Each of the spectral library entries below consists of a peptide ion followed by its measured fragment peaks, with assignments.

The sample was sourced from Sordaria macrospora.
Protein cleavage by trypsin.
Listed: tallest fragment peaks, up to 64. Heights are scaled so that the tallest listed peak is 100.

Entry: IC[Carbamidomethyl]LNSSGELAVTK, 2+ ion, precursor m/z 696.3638
MZ 118.670 INT 1
MZ 118.709 INT 1
MZ 120.081 INT 3
MZ 126.448 INT 2
MZ 126.482 INT 3
MZ 129.102 INT 7 <y(1)-H2O>
MZ 131.118 INT 45
MZ 133.043 INT 7 <Imm-C(cam)>
MZ 136.075 INT 3
MZ 147.113 INT 10 <y(1)>
MZ 155.118 INT 3
MZ 157.134 INT 9
MZ 169.133 INT 4
MZ 175.119 INT 1
MZ 183.113 INT 8
MZ 196.611 INT 6
MZ 214.085 INT 2
MZ 228.134 INT 2 <internal LN>
MZ 230.150 INT 3 <y(2)-H2O>
MZ 233.128 INT 3
MZ 246.127 INT 51 <a(2)>
MZ 248.160 INT 26 <y(2)>
MZ 257.095 INT 29
MZ 274.122 INT 100 <b(2)>
MZ 286.872 INT 2
MZ 296.197 INT 17
MZ 301.796 INT 6
MZ 301.839 INT 4
MZ 347.228 INT 14 <y(3)>
MZ 360.171 INT 2
MZ 373.598 INT 2
MZ 387.206 INT 14 <b(3)>
MZ 388.166 INT 9 <internal C[Carbamidomethyl]LN>
MZ 418.264 INT 18 <y(4)>
MZ 458.226 INT 4
MZ 470.264 INT 2
MZ 474.219 INT 2
MZ 501.250 INT 4 <b(4)>
MZ 531.349 INT 13 <y(5)>
MZ 545.256 INT 3
MZ 571.230 INT 2
MZ 588.269 INT 3
MZ 642.271 INT 8
MZ 659.297 INT 4
MZ 717.414 INT 21 <y(7)>
MZ 727.365 INT 3
MZ 741.336 INT 3
MZ 755.353 INT 3
MZ 758.367 INT 4
MZ 804.447 INT 34 <y(8)>
MZ 873.469 INT 3 <y(9)-H2O>
MZ 891.476 INT 47 <y(9)>
MZ 896.437 INT 3
MZ 988.489 INT 15 <y(10)-NH3>
MZ 1005.516 INT 78 <y(10)>
MZ 1025.489 INT 4
MZ 1100.570 INT 4
MZ 1101.574 INT 13 <y(11)-NH3>
MZ 1118.604 INT 85 <y(11)>
MZ 1278.629 INT 8 <y(12)>
Posterior probability: 0.99

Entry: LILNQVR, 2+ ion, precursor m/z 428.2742
MZ 60.045 INT 2
MZ 72.081 INT 6 <Imm-V>
MZ 84.081 INT 2
MZ 86.097 INT 100 <Imm-L/I>
MZ 101.071 INT 2 <Imm-Q>
MZ 120.081 INT 7
MZ 129.103 INT 4
MZ 139.123 INT 5
MZ 147.113 INT 2
MZ 173.129 INT 3
MZ 175.119 INT 8 <y(1)>
MZ 185.165 INT 8
MZ 199.180 INT 77 <a(2)>
MZ 204.134 INT 1
MZ 218.150 INT 2
MZ 227.175 INT 19 <b(2)>
MZ 228.135 INT 2 <internal LN>
MZ 234.169 INT 2
MZ 244.166 INT 6
MZ 274.188 INT 3 <y(2)>
MZ 301.799 INT 4
MZ 322.666 INT 2
MZ 356.193 INT 2 <internal LNQ>
MZ 385.218 INT 1 <y(3)-NH3>
MZ 388.257 INT 1
MZ 402.247 INT 4 <y(3)>
MZ 465.323 INT 3
MZ 485.211 INT 2
MZ 486.268 INT 4
MZ 488.274 INT 3
MZ 499.262 INT 3 <y(4)-NH3>
MZ 501.338 INT 2
MZ 516.289 INT 24 <y(4)>
MZ 612.347 INT 4 <y(5)-NH3>
MZ 629.372 INT 88 <y(5)>
MZ 644.327 INT 2
MZ 742.457 INT 6 <y(6)>
Posterior probability: 0.99

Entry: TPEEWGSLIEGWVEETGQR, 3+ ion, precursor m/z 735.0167
MZ 159.087 INT 52
MZ 166.054 INT 4
MZ 175.119 INT 16 <y(1)>
MZ 186.125 INT 3
MZ 187.087 INT 4
MZ 201.124 INT 4 <internal SL>
MZ 207.113 INT 7
MZ 226.978 INT 3
MZ 244.107 INT 12 <internal WG>
MZ 301.785 INT 11
MZ 327.146 INT 3
MZ 349.152 INT 3
MZ 356.147 INT 3 <internal PEE>
MZ 360.201 INT 6 <y(3)>
MZ 441.229 INT 5
MZ 461.246 INT 15 <y(4)>
MZ 590.289 INT 35 <y(5)>
MZ 608.392 INT 5
MZ 686.625 INT 5
MZ 717.382 INT 8
MZ 719.332 INT 100 <y(6)>
MZ 769.314 INT 6 <b(7)-H2O>
MZ 818.402 INT 63 <y(7)>
MZ 819.375 INT 7
MZ 828.424 INT 6
MZ 882.401 INT 11 <b(8)-H2O>
MZ 883.392 INT 8
MZ 900.406 INT 17 <b(8)>
MZ 1004.473 INT 9 <y(8)>
MZ 1027.514 INT 28
MZ 1061.501 INT 33 <y(9)>
MZ 1087.635 INT 11
MZ 1126.582 INT 15
MZ 1191.550 INT 7
MZ 1199.560 INT 9 <b(11)>
Posterior probability: 0.99